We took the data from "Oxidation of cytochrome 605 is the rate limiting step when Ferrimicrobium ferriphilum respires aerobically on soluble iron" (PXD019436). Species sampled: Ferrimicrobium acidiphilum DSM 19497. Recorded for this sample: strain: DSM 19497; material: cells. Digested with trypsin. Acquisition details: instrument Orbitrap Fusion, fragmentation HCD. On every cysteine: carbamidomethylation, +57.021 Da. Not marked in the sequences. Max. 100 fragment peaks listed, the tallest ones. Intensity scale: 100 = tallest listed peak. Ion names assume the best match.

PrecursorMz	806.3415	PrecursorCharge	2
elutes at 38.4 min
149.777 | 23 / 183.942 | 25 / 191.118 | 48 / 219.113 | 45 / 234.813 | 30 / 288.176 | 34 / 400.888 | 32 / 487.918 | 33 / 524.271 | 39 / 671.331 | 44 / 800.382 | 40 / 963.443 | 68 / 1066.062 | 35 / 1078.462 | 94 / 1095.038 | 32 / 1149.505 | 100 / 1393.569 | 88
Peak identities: y3 +WYR (524.27), y4 +F (671.33), y5 +E (800.38), y6 +Y (963.44), y7 +D (1078.46), y8 +A (1149.51), y10 +DE (1393.57), b2 +FA (219.11), a2 (191.12)
Putative peptide: FADEADYEFWYR
Estimated confidence: 0.99
Modified residues: none | Formula: C77H94N16O23 | Theoretical neutral mass: 1610.6678 Da | Mass error: +0.4 ppm | Intensity explained: 70% | Bond coverage: 7 of 11 | Organism: Ferrimicrobium acidiphilum | Measured neutral mass: 1610.668 Da